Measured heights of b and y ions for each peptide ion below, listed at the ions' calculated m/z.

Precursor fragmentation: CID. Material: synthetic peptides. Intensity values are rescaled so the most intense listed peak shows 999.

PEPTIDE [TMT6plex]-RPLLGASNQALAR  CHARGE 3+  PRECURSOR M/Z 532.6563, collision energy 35
peak 175.119 I=180 "y1"
peak 193.639 I=30 "b1(2+)"
peak 242.166 I=30 "b2(2+)"
peak 246.156 I=100 "y2"
peak 279.672 I=20 "y5(2+)"
peak 298.708 I=70 "b3(2+)"
peak 336.693 I=20 "y6(2+)"
peak 355.250 I=100 "b4(2+)"
peak 359.240 I=180 "y3"
peak 380.209 I=20 "y7(2+)"
peak 383.760 I=170 "b5(2+)"
peak 386.271 I=80 "b1"
peak 419.279 I=270 "b6(2+)"
peak 430.277 I=410 "y4"
peak 444.238 I=20 "y9(2+)"
peak 462.795 I=260 "b7(2+)"
peak 483.324 I=10 "b2"
peak 500.780 I=20 "y10(2+)"
peak 519.817 I=370 "b8(2+)"
peak 557.322 I=10 "y11(2+)"
peak 558.336 I=220 "y5"
peak 583.846 I=709 "b9(2+)"
peak 596.408 I=70 "b3"
peak 605.849 I=130 "y12(2+)"
peak 619.364 I=999 "b10(2+)"
peak 672.379 I=250 "y6"
peak 675.906 I=539 "b11(2+)"
peak 709.492 I=40 "b4"
peak 711.425 I=450 "b12(2+)"
peak 759.411 I=290 "y7"
peak 766.514 I=50 "b5"
peak 830.448 I=80 "y8"
peak 837.551 I=50 "b6"
peak 887.469 I=270 "y9"
peak 924.583 I=30 "b7"
peak 1000.553 I=50 "y10"
peak 1038.626 I=20 "b8"
peak 1210.690 I=50 "y12"
peak 1237.721 I=10 "b10"

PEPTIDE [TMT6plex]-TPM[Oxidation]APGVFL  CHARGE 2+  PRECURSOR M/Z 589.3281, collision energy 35
peak 279.170 I=500 "y2"
peak 331.218 I=16 "b1"
peak 532.313 I=500 "y5"
peak 575.306 I=47 "b3"
peak 603.350 I=47 "y6"
peak 646.343 I=468 "b4"
peak 800.417 I=31 "b6"
peak 847.438 I=31 "y8"
peak 899.486 I=999 "b7"
peak 1046.554 I=16 "b8"

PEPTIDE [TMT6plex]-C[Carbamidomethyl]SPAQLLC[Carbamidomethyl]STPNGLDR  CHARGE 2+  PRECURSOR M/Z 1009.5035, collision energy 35
peak 390.201 I=450 "b1"
peak 403.230 I=20 "y3"
peak 460.251 I=100 "y4"
peak 477.233 I=470 "b2"
peak 574.294 I=60 "y5"
peak 645.323 I=280 "b4"
peak 671.347 I=719 "y6"
peak 771.391 I=40 "y14(2+)"
peak 772.395 I=260 "y7"
peak 773.381 I=999 "b5"
peak 814.907 I=40 "y15(2+)"
peak 859.427 I=509 "y8"
peak 886.465 I=879 "b6"
peak 999.549 I=290 "b7"
peak 1019.457 I=440 "y9"
peak 1132.542 I=719 "y10"
peak 1159.580 I=410 "b8"
peak 1245.626 I=559 "y11"
peak 1246.612 I=509 "b9"
peak 1347.660 I=490 "b10"
peak 1373.684 I=200 "y12"
peak 1444.721 I=110 "y13"
peak 1541.774 I=979 "y14"
peak 1558.755 I=70 "b12"
peak 1615.777 I=20 "b13"
peak 1628.806 I=529 "y15"
peak 1728.861 I=50 "b14"
peak 1843.888 I=549 "b15"

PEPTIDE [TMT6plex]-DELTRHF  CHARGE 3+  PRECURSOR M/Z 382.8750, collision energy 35
peak 166.086 I=310 "y1"
peak 230.127 I=40 "y3(2+)"
peak 280.651 I=100 "y4(2+)"
peak 303.145 I=40 "y2"
peak 337.193 I=320 "y5(2+)"
peak 345.197 I=300 "b1"
peak 401.714 I=170 "y6(2+)"
peak 422.740 I=390 "b5(2+)"
peak 459.246 I=100 "y3"
peak 474.240 I=440 "b2"
peak 491.269 I=999 "b6(2+)"
peak 560.294 I=230 "y4"
peak 587.324 I=90 "b3"
peak 688.371 I=10 "b4"
peak 802.421 I=40 "y6"
peak 844.473 I=30 "b5"

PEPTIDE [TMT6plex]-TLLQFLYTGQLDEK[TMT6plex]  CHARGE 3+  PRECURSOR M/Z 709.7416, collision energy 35
peak 331.218 I=12 "b1"
peak 367.218 I=12 "y4(2+)"
peak 376.276 I=280 "y1"
peak 431.248 I=37 "y5(2+)"
peak 444.302 I=24 "b2"
peak 459.758 I=24 "y6(2+)"
peak 505.318 I=195 "y2"
peak 510.282 I=85 "y7(2+)"
peak 557.386 I=61 "b3"
peak 591.814 I=98 "y8(2+)"
peak 620.345 I=999 "y3"
peak 648.356 I=61 "y9(2+)"
peak 685.445 I=183 "b4"
peak 721.890 I=12 "y10(2+)"
peak 733.429 I=244 "y4"
peak 785.919 I=37 "y11(2+)"
peak 832.513 I=158 "b5"
peak 842.461 I=12 "y12(2+)"
peak 861.488 I=85 "y5"
peak 899.003 I=24 "y13(2+)"
peak 918.509 I=134 "y6"
peak 945.597 I=268 "b6"
peak 1019.557 I=85 "y7"
peak 1108.660 I=158 "b7"
peak 1182.620 I=24 "y8"
peak 1209.708 I=37 "b8"
peak 1266.729 I=24 "b9"

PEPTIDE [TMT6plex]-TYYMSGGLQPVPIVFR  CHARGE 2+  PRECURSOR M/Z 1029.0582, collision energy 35
peak 331.218 I=113 "b1"
peak 421.256 I=57 "y3"
peak 494.281 I=264 "b2"
peak 534.340 I=38 "y4"
peak 563.343 I=38 "y10(2+)"
peak 631.393 I=641 "y5"
peak 657.345 I=565 "b3"
peak 700.890 I=38 "y13(2+)"
peak 730.461 I=38 "y6"
peak 782.421 I=94 "y14(2+)"
peak 788.385 I=415 "b4"
peak 827.514 I=999 "y7"
peak 875.417 I=302 "b5"
peak 932.439 I=189 "b6"
peak 955.572 I=339 "y8"
peak 989.460 I=471 "b7"
peak 1068.656 I=170 "y9"
peak 1102.544 I=434 "b8"
peak 1125.678 I=189 "y10"
peak 1182.699 I=377 "y11"
peak 1230.603 I=905 "b9"
peak 1269.731 I=754 "y12"
peak 1327.655 I=57 "b10"
peak 1400.772 I=434 "y13"
peak 1426.724 I=490 "b11"
peak 1523.777 I=38 "b12"
peak 1563.835 I=264 "y14"
peak 1636.861 I=94 "b13"
peak 1726.899 I=245 "y15"
peak 1735.929 I=19 "b14"
peak 1882.997 I=57 "b15"

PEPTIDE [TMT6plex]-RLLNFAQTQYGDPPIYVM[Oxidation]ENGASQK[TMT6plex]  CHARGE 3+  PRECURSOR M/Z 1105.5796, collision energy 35
peak 376.276 I=30 "y1"
peak 536.827 I=10 "b7(2+)"
peak 587.351 I=20 "b8(2+)"
peak 591.366 I=20 "y3"
peak 651.380 I=30 "b9(2+)"
peak 662.403 I=10 "y4"
peak 719.425 I=30 "y5"
peak 732.912 I=20 "b10(2+)"
peak 761.422 I=20 "b11(2+)"
peak 818.936 I=999 "b12(2+)"
peak 833.468 I=30 "y6"
peak 839.937 I=190 "y13(2+)"
peak 867.462 I=20 "b13(2+)"
peak 873.551 I=10 "b5"
peak 915.989 I=20 "b14(2+)"
peak 925.961 I=10 "y15(2+)"
peak 944.588 I=30 "b6"
peak 962.510 I=20 "y7"
peak 972.531 I=30 "b15(2+)"
peak 1007.493 I=20 "y16(2+)"
peak 1054.062 I=70 "b16(2+)"
peak 1071.522 I=280 "y17(2+)"
peak 1072.646 I=110 "b7"
peak 1173.694 I=10 "b8"
peak 1177.114 I=20 "b18(2+)"
peak 1208.614 I=30 "y9"
peak 1241.635 I=20 "b19(2+)"
peak 1298.657 I=20 "b20(2+)"
peak 1301.753 I=20 "b9"
peak 1327.168 I=10 "b21(2+)"
peak 1371.678 I=40 "y10"
peak 1464.816 I=20 "b10"
peak 1470.232 I=20 "b24(2+)"
peak 1484.762 I=10 "y11"
peak 1581.814 I=30 "y12"
peak 1636.865 I=110 "b12"
peak 1678.867 I=230 "y13"

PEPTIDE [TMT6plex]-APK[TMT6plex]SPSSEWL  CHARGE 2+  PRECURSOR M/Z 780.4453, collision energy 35
peak 301.207 I=140 "b1"
peak 318.181 I=10 "y2"
peak 513.821 I=80 "b6(2+)"
peak 534.256 I=10 "y4"
peak 557.337 I=100 "b7(2+)"
peak 621.858 I=999 "b8(2+)"
peak 630.345 I=50 "y9(2+)"
peak 714.898 I=579 "b9(2+)"
peak 718.341 I=40 "y6"
peak 755.518 I=50 "b3"
peak 805.373 I=20 "y7"
peak 842.550 I=50 "b4"
peak 1026.635 I=10 "b6"
peak 1113.667 I=10 "b7"
peak 1242.709 I=50 "b8"
peak 1259.683 I=310 "y9"

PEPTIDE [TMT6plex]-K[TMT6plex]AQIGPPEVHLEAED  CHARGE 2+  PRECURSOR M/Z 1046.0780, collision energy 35
peak 471.214 I=20 "y8(2+)"
peak 576.251 I=20 "y5"
peak 587.428 I=100 "b1"
peak 640.392 I=210 "b8(2+)"
peak 658.465 I=60 "b2"
peak 689.927 I=380 "b9(2+)"
peak 713.310 I=140 "y6"
peak 758.456 I=799 "b10(2+)"
peak 786.524 I=210 "b3"
peak 812.378 I=70 "y7"
peak 814.998 I=430 "b11(2+)"
peak 879.519 I=999 "b12(2+)"
peak 899.608 I=290 "b4"
peak 915.038 I=539 "b13(2+)"
peak 956.629 I=340 "b5"
peak 979.559 I=899 "b14(2+)"
peak 1053.682 I=20 "b6"
peak 1135.527 I=150 "y10"
peak 1192.548 I=160 "y11"
peak 1279.777 I=240 "b8"
peak 1305.632 I=50 "y12"
peak 1378.846 I=340 "b9"
peak 1504.728 I=40 "y14"
peak 1515.905 I=20 "b10"

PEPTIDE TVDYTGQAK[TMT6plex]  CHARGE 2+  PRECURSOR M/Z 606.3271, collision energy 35
peak 201.123 I=30 "b2"
peak 316.150 I=200 "b3"
peak 316.700 I=60 "y4(2+)"
peak 367.224 I=130 "y5(2+)"
peak 376.276 I=959 "y1"
peak 447.313 I=999 "y2"
peak 448.756 I=70 "y6(2+)"
peak 479.214 I=210 "b4"
peak 506.269 I=789 "y7(2+)"
peak 555.803 I=70 "y8(2+)"
peak 575.371 I=599 "y3"
peak 580.261 I=320 "b5"
peak 632.393 I=929 "y4"
peak 637.283 I=100 "b6"
peak 733.441 I=759 "y5"
peak 765.341 I=280 "b7"
peak 836.378 I=380 "b8"
peak 896.504 I=110 "y6"
peak 1011.531 I=310 "y7"

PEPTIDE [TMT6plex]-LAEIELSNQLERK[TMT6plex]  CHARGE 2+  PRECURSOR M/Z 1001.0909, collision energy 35
peak 343.254 I=284 "b1"
peak 376.276 I=444 "y1"
peak 414.291 I=345 "b2"
peak 532.377 I=579 "y2"
peak 543.334 I=728 "b3"
peak 552.322 I=86 "y7(2+)"
peak 608.864 I=173 "y8(2+)"
peak 656.418 I=542 "b4"
peak 661.419 I=197 "y3"
peak 673.385 I=25 "y9(2+)"
peak 729.927 I=197 "y10(2+)"
peak 774.503 I=148 "y4"
peak 785.461 I=999 "b5"
peak 794.449 I=49 "y11(2+)"
peak 813.457 I=370 "b12(2+)"
peak 829.967 I=111 "y12(2+)"
peak 898.545 I=641 "b6"
peak 902.562 I=271 "y5"
peak 985.577 I=358 "b7"
peak 1016.605 I=160 "y6"
peak 1099.620 I=136 "b8"
peak 1103.637 I=666 "y7"
peak 1216.721 I=789 "y8"
peak 1227.678 I=210 "b9"
peak 1340.762 I=99 "b10"
peak 1345.764 I=542 "y9"
peak 1458.848 I=555 "y10"
peak 1469.805 I=579 "b11"
peak 1587.890 I=308 "y11"
peak 1625.906 I=358 "b12"
peak 1658.927 I=382 "y12"